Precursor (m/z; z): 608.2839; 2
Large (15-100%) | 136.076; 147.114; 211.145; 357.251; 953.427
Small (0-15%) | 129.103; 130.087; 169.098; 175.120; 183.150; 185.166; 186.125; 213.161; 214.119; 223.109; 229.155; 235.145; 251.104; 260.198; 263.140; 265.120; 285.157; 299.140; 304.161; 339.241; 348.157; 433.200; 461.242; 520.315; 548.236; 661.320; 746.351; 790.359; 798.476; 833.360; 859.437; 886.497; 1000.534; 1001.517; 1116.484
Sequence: VYYELDEER
How sure: confident
Mods: none
Formula: C54H78N12O20
Bond coverage: 8 of 8
Measured neutral mass: 1214.553 Da
Residues whose order the peaks leave open: none
Marked peaks: {"imm. Y": 136.076, "y1": 175.120, "a2": 235.145, "b2": 263.140, "y2": 304.161, "y3": 433.200, "y4": 548.236, "y5": 661.320, "y6": 790.359, "y7": 953.427, "y8": 1116.484}

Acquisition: The sample was sourced from Arabidopsis thaliana. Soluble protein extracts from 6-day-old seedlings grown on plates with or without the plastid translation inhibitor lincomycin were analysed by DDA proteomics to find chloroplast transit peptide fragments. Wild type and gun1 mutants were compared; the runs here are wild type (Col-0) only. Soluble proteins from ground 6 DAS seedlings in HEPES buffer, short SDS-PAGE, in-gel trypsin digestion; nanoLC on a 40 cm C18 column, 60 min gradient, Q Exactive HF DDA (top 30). Recorded for this sample: strain: Col-0; genotype: wild type; material: seedlings (cotyledons); treatment: lincomycin; time: 6 days after sowing; extract: soluble protein fraction. Enzyme: trypsin.